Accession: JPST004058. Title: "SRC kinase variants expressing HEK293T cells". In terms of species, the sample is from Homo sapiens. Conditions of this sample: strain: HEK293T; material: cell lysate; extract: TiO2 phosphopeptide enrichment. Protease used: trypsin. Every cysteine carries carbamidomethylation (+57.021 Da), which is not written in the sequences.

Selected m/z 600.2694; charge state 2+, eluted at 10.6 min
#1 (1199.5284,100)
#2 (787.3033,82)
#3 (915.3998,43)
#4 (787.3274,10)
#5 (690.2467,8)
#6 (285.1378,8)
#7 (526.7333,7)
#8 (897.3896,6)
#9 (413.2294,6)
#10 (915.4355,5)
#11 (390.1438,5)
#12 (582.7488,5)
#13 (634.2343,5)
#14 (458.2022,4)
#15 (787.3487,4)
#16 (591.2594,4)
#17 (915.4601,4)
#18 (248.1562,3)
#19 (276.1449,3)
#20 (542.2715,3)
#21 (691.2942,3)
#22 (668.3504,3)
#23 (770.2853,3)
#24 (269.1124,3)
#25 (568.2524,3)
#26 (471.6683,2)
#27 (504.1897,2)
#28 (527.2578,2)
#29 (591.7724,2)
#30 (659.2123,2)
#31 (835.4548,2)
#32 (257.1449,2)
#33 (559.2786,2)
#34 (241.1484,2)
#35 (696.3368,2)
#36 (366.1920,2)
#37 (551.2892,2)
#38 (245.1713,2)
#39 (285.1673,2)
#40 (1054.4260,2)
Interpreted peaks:
- 285.1378: b2
- 390.1438: y2
- 413.2294: b3
- 458.2022: y7 2+
- 504.1897: y3
- 526.7333: y8 2+
- 591.2594: p-H2O 2+
- 668.3504: a6
- 690.2467: y5
- 696.3368: b6
- 770.2853: y6-NH3
- 787.3033: y6
- 897.3896: y7-H2O
- 915.3998: y7
- 1199.5284: p
Proposed sequence: FHKPGENY[Phospho]K 99%
PTMs: phosphorylation on Y8
Formula: C52H75N14O17P
Calculated monoisotopic mass: 1198.5172 Da
Mass error: +5.8 ppm
Explained intensity: 79%
Cleavages seen: 6 of 8
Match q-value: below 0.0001
Source protein: Glutamine--tRNA ligase (QARS1, P47897)
Observed mass: 1198.524 Da